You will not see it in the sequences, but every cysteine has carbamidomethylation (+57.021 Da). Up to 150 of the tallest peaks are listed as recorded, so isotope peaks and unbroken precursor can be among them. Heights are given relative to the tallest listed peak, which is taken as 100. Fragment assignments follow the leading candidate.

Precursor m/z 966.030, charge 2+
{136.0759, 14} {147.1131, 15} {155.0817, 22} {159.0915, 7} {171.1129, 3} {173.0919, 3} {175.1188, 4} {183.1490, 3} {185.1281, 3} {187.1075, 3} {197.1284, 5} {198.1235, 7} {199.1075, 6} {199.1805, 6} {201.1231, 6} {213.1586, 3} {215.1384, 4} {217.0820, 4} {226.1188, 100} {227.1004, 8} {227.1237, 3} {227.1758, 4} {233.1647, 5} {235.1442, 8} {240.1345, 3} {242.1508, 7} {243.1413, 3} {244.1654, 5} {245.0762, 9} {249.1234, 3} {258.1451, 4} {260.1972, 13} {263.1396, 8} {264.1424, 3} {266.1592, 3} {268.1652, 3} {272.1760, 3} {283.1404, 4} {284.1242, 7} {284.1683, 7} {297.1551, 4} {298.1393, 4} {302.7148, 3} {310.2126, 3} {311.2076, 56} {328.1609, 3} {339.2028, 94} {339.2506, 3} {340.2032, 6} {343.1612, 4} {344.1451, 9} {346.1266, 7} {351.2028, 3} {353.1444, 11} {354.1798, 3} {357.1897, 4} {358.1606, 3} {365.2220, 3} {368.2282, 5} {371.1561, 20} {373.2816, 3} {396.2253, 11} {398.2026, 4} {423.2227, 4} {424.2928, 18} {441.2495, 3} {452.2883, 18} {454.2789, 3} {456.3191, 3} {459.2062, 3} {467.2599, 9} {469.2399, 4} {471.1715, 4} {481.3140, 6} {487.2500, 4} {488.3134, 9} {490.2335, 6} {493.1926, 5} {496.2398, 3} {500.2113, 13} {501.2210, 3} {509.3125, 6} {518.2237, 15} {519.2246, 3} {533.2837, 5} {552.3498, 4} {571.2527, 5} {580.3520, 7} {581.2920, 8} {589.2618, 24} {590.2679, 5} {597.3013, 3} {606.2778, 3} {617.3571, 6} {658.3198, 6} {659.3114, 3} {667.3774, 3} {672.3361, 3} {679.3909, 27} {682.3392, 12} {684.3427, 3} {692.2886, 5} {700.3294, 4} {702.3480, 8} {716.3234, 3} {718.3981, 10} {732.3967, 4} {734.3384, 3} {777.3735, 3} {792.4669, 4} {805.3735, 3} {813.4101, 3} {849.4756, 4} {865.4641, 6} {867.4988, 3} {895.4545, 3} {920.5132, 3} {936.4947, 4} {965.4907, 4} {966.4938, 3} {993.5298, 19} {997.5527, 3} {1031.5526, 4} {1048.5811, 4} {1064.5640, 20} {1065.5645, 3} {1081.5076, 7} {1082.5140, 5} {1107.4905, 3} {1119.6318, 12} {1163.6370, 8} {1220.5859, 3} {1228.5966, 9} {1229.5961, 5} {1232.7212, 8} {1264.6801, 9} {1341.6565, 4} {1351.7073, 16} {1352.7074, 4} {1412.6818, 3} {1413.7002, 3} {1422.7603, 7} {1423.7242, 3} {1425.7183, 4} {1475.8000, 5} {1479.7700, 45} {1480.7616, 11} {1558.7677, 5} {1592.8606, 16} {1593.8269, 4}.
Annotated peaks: y1 +K (147.1131) | y2 +I (260.1972) | y3 +I (373.2816) | y4 +D (488.3134) | y5 +E (617.3571) | y6 +T (718.3981) | y7 +F (865.4641) | y8 +A (936.4947) | y9 +G (993.5298) | y10 +A (1064.5640) | y11 +V (1163.6370) | y12 +T (1264.6801) | y13 +S (1351.7073) | y14 +A (1422.7603) | y15 +G (1479.7700) | y16 +I (1592.8606) | b2 +PG (155.0817) | b3 +A (226.1188) | b4 +L (339.2028) | b5 +I (452.2883) | b6 +G (509.3125) | b7 +A (580.3520) | b8 +S (667.3774) | b10 +TV (867.4988) | b17 (1558.7677) | b10-H2O (849.4756) | b11-H2O (920.5132) | b13-H2O (1048.5811) | b16-H2O (1425.7183) | a3 (198.1235) | a4 (311.2076) | a5 (424.2928) | a6 (481.3140) | a7 (552.3498) | internal-IG (171.1129) | internal-AL (185.1281) | internal-LI-CO (199.1805) | internal-TV (201.1231) | internal-ED-CO (217.0820) | internal-LI (227.1758) | internal-GAL (242.1508) | internal-ED (245.0762) | internal-FT (249.1234) | internal-TED (346.1266) | internal-EDI (358.1606) | internal-TEDI (459.2062) | internal-FTED (493.1926) | b3 iso1 (227.1237) | b4 iso1 (340.2032) | y10 iso1 (1065.5645) | y13 iso1 (1352.7074) | y15 iso1 (1480.7616)
Top hit: PGALIGASTVAGAFTEDIIK
Est. probability: 99%
PTMs: none | Formula: C87H143N21O28 | Theoretical neutral mass: 1930.0411 Da | Cleavages seen: 18 of 19 | From protein: Malic enzyme (men-1, Q9U296) | Protein positions: 412-431 | Protein's organism: Caenorhabditis elegans

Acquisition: The study's record names Caenorhabditis elegans and Homo sapiens. The peptides come from proteins digested with trypsin. Instrument = Q Exactive HF; fragmentation = HCD.